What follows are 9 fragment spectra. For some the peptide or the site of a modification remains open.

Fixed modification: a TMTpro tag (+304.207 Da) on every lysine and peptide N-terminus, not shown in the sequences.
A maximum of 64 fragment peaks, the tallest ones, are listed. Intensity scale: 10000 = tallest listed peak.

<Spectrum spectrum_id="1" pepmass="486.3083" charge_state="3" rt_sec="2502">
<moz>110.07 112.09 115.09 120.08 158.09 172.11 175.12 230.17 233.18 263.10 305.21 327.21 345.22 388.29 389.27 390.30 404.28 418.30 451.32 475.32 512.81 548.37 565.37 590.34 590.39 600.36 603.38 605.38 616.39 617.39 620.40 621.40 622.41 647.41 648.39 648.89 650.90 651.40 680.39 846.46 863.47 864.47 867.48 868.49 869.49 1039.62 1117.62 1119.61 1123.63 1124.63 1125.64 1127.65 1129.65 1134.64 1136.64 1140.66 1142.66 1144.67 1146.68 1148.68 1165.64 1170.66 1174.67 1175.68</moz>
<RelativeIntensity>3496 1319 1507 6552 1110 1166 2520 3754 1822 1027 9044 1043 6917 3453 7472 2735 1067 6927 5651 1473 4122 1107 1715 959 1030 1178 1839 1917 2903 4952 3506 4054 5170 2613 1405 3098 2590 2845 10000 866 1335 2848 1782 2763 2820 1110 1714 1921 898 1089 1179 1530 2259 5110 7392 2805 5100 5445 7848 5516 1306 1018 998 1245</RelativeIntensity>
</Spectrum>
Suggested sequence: unassigned

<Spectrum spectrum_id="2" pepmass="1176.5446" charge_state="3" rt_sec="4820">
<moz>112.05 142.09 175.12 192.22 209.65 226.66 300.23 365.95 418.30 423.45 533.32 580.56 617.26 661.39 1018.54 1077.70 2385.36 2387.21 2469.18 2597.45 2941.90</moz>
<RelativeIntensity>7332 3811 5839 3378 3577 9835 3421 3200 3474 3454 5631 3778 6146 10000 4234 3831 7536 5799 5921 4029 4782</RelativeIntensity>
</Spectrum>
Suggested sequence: IDQIEDLQDQLEDM[Oxidation]M[Oxidation]EDANEIQEALSR
Certainty: 0.60
Alternatives: none in contention
Peak assignments: 175.12 is y1 | 418.30 is b1 | 533.32 is b2 | 661.39 is b3 | 1018.54 is b6

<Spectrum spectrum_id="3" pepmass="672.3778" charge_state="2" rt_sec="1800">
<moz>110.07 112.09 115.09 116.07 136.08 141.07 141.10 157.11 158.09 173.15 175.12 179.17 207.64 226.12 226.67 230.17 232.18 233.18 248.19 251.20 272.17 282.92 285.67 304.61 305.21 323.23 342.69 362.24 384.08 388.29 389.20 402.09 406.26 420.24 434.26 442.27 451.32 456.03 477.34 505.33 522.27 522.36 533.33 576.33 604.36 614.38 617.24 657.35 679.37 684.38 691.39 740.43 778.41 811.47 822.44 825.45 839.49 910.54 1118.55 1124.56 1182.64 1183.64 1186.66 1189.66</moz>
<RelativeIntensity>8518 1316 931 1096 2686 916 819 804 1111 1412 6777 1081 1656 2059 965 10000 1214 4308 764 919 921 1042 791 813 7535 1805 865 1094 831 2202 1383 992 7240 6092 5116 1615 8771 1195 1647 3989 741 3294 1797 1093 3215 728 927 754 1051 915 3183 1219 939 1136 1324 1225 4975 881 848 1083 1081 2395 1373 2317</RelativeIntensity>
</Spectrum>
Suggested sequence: DVGMADK
Certainty: 0.60
Alternatives: none in contention
Peak assignments: 305.21 is tag ion | 420.24 is b1 | 451.32 is y1 | 576.33 is b3 | 778.41 is b5 | 825.45 is y5

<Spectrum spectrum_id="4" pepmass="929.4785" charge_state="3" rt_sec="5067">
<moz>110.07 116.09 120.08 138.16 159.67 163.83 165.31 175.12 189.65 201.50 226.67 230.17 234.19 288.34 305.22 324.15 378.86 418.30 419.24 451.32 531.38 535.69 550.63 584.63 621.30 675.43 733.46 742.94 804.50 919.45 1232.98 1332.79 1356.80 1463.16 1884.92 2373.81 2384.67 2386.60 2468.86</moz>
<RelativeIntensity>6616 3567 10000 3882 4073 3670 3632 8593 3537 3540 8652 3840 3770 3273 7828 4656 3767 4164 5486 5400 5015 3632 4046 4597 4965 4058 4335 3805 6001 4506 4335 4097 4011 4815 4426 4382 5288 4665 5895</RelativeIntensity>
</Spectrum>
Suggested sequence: no peptide assigned

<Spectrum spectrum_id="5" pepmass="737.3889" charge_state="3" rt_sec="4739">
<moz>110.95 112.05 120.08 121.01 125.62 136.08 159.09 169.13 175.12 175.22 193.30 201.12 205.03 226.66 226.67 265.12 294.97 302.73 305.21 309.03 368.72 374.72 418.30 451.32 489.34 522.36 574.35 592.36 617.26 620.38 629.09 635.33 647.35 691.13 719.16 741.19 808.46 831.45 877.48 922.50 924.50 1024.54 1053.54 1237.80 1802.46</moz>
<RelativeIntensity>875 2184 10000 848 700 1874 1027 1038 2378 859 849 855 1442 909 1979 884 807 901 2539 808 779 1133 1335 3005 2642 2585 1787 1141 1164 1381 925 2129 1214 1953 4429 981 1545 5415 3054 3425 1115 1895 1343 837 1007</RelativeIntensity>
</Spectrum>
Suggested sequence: SLSLCNMFLDEMAK
Certainty: 0.90
Alternatives: none in contention
Precursor mass error: +0.3 ppm; Intensity explained: 33%; Cleavages seen: 6 of 13; Species: Homo sapiens; Order taken from the database: S1-S3, L4-C5, F8-M12
Peak assignments: 120.08 is Imm-F | 305.21 is tag ion | 451.32 is y1 | 522.36 is y2 | 574.35 is b3-H2O | 592.36 is b3 | 808.46 is b5 | 922.50 is b6 | 1053.54 is b7

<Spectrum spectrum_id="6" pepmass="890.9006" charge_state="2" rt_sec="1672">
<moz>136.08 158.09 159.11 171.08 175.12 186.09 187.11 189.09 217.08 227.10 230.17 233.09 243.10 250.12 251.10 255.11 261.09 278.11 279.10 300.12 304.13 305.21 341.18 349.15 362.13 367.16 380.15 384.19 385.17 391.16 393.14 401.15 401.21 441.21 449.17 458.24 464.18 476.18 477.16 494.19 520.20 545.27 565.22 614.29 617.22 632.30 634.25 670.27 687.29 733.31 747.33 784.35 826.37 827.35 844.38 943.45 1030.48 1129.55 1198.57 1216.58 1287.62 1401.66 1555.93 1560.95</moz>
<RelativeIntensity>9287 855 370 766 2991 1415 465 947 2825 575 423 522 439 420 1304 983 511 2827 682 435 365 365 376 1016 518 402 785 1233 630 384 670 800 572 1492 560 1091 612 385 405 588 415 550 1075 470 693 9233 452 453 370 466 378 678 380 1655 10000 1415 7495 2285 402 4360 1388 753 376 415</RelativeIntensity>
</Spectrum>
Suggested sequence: no confident match

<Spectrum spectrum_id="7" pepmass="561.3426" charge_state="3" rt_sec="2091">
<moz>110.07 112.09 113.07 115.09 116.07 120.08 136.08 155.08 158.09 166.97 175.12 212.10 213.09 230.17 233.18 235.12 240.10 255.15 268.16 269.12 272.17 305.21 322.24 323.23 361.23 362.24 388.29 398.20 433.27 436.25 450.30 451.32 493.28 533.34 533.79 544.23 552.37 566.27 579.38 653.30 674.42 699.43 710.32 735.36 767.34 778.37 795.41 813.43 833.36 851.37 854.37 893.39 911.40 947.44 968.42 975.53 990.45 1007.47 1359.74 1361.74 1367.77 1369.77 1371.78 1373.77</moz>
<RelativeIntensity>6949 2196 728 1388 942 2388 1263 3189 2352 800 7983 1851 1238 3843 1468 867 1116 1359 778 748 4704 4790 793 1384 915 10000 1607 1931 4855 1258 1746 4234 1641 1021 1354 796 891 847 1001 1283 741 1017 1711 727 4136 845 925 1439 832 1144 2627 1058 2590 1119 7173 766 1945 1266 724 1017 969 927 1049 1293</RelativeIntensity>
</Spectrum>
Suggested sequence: GALQSITAGQK
Certainty: 0.50
Alternatives: none in contention
Peak assignments: 305.21 is tag ion | 362.24 is b1 | 433.27 is b2 | 451.32 is y1 | 579.38 is y2 | 674.42 is b4

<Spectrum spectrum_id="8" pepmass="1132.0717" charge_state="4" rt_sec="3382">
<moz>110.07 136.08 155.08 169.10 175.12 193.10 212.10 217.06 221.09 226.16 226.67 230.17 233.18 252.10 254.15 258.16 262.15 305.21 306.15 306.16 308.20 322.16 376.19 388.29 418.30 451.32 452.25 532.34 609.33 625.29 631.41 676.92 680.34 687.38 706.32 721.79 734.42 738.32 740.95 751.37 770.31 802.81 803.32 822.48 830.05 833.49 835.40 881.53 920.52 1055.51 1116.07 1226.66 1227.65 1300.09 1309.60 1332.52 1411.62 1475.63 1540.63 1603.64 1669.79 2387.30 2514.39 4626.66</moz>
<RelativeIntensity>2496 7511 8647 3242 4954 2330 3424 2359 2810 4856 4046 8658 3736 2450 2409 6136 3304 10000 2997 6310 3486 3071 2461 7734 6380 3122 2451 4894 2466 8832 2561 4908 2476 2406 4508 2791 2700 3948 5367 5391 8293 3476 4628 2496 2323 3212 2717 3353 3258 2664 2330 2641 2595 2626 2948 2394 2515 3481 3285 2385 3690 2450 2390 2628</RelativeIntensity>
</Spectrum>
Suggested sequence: none found

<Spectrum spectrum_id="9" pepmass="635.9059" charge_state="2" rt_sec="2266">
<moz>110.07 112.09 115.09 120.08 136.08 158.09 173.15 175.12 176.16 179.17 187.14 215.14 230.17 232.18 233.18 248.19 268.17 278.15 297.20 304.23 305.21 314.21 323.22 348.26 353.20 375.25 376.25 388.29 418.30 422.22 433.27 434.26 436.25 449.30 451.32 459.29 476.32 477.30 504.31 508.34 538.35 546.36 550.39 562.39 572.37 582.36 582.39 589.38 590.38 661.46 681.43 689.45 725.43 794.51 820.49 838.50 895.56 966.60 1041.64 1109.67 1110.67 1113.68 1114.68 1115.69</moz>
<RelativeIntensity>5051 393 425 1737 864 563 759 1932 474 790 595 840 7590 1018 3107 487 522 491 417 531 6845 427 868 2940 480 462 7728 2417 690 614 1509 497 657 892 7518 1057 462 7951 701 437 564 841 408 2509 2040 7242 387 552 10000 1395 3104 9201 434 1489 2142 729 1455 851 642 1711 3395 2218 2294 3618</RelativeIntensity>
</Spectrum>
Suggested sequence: unidentified

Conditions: The sample under study is from Homo sapiens. LNCaP nuclear lysates treated with RNA ligands; SPROX, TPP or triple helix pulldown; iFASP digestion, TMT 16-plex labelling, offline C18 cleanup; LC-MS/MS on Orbitrap Exploris 480. Sample details: strain: LNCaP; material: nuclear lysate. Digestion enzyme: trypsin. Fragmentation was carried out by HCD, with Orbitrap Exploris 480 as the instrument.